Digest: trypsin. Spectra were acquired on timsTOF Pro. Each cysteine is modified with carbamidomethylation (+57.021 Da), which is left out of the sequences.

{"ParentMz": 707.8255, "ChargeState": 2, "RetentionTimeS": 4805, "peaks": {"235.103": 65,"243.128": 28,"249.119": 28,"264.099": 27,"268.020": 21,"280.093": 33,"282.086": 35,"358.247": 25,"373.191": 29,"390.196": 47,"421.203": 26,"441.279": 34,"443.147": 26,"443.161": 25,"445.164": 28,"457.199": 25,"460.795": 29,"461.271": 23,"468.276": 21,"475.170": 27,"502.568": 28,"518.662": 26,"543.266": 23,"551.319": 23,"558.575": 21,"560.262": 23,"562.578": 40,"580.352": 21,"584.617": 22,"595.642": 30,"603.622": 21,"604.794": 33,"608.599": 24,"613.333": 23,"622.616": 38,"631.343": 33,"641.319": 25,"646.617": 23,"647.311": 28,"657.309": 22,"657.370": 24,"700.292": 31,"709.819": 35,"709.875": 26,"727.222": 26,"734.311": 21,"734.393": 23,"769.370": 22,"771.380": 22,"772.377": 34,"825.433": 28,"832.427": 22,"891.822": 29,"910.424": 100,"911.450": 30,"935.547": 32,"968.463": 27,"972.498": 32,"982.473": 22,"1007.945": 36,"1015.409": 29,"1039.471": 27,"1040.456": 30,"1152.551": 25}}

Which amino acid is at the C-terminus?
It is cysteine (C).

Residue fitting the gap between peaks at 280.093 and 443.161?
The step is 163.068; tyrosine (Y) has residue mass 163.063 and matches it.

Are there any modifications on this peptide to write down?
No modification to report.

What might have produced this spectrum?
DFLEPLSGLYTC
Probability: 99%

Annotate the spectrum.
y2 280.093, y3 443.161, y6 700.292, y8 910.424, y9 1039.471, y10 1152.551, b9 972.498, a2 235.103

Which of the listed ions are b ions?
b9.

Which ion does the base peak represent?
It is y8 at m/z 910.424: the last 8 residues (PLSGLYTC), charge 1+.